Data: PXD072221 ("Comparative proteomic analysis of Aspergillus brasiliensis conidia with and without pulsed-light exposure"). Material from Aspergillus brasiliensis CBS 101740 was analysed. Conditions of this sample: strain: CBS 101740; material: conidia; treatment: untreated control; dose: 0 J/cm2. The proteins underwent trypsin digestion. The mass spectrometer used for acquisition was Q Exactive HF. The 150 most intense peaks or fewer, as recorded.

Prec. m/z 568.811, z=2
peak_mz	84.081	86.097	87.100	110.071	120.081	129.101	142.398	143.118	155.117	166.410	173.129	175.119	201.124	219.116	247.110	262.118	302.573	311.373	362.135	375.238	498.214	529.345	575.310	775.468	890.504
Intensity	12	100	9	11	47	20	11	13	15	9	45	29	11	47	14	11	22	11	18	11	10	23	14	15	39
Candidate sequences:
* M(+15.99)VDFVIQIR (secure, 99%)
Modified residues: oxidation on M1 | Share of listed intensity explained: 60% | Bonds covered: 4 of 8 | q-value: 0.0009 | Protein: Uncharacterized protein (ASPBRDRAFT_135349, A0A1L9U7J6) | Location: 442-450 | Taxon: Aspergillus brasiliensis | Residues whose order the peaks leave open: M1-V2, F4-V5, I6-I8
What each peak is: 86.097 [imm. L/I] | 219.116 [a2] | 120.081 [imm. F] | 890.504 [y7] | 175.119 [y1] | 529.345 [y4] | 362.135 [b3] | 775.468 [y6] | 247.110 [b2] | 87.100 [imm. L/I iso1]